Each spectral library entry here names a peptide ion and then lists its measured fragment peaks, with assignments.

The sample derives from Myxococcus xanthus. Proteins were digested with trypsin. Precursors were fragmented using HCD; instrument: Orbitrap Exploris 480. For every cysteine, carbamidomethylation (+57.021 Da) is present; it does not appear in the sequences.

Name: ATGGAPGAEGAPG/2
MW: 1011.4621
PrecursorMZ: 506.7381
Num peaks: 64
268.093 85
269.125 78 b4-H2O
287.136 157 b4
313.152 78
327.168 104
337.113 110
338.098 82
340.162 167 b5-H2O
347.205 553
355.166 378
358.173 156 b5
366.176 74
368.156 70
376.707 83
385.222 91
385.716 141
394.175 102
399.218 129
400.231 148
412.184 225 y5-H2O
418.039 94
418.242 999
429.209 132
453.780 92
454.739 77
455.225 321 b6
463.737 249
464.196 93
473.242 69
474.235 105
481.229 87
483.221 460 y6-H2O
484.250 140 a7
489.244 521
497.755 457
512.248 78 b7
531.326 769
554.257 128
583.282 132 b8
591.274 69
597.265 88
642.359 333
655.304 209 y8
659.387 588
701.343 82
730.368 101
741.357 76 a10
751.346 80 b10-H2O
752.398 127
763.377 106
769.339 222 b10
770.421 609
787.438 102
795.390 81
812.389 148 a11
822.374 163 b11-H2O
840.383 267 b11
841.398 108
864.422 73
881.453 110
898.476 192
909.445 619
926.477 348
956.403 103
Estimated confidence: 0.99

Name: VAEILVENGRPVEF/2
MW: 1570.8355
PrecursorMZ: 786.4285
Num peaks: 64
277.119 135 y2-H2O
300.155 756 b3
306.160 101
314.172 188 int. AEI
337.186 86
369.178 166
385.247 209 a4
413.240 440 b4
427.256 131 int. AEIL
486.293 133
491.258 173 y4
498.330 89 a5
512.310 107
517.272 85
526.333 217 b5
535.290 127
604.348 88
643.320 194
669.867 179
703.377 97
704.380 244 y6
744.859 84
774.417 91
776.423 95
777.406 206 parent-H2O^2+
777.882 99
781.042 108
801.396 89 y7-NH3
818.411 379 y7
874.436 86
881.451 107
896.460 231
914.484 288
914.813 282
915.166 192
938.498 132
947.458 999 y8
959.480 104
960.495 127
970.178 103
970.534 239
970.845 196
971.522 129
987.508 137
987.978 227
988.493 108
994.533 150
1045.501 187
1046.529 998 y9
1050.567 91
1073.558 102
1074.552 133
1081.608 269 b10
1096.016 301
1114.567 87
1122.589 289
1123.092 487
1131.542 193
1159.611 859 y10
1180.570 86
1187.152 113
1272.705 242 y11
1323.219 87
1401.729 175 y12
Estimated confidence: 0.99

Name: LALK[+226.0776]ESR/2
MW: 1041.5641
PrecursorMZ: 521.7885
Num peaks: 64
254.150 113
256.129 72
262.151 227 y2
272.162 67
274.104 114
281.052 78
283.050 72
286.140 70
295.146 199
299.061 97
301.059 74
301.187 145
310.159 291
312.178 128
351.688 121
357.140 56
363.176 106
373.187 69 y4^2+
380.199 224
385.219 265
391.193 317 y3
417.034 84
426.220 319 b6-NH3^2+
429.728 461 y5^2+
430.722 367
465.247 159 y6^2+
495.246 92
500.284 66
501.252 101
506.771 80
515.774 136
529.220 165
542.282 65
572.252 78
573.289 123
575.213 61
589.283 999
590.810 60
593.220 90
600.345 61
614.813 60
623.812 110
632.340 60
642.310 139
657.377 156
674.343 91
694.352 61
702.368 264
742.362 67
745.364 479 y4
759.389 967
761.380 57
800.384 90
816.416 85
824.478 67
841.475 64
842.438 70
843.408 67
858.449 611 y5
860.437 849
929.487 355 y6
946.500 56
973.519 75
1030.546 129
Estimated confidence: 0.90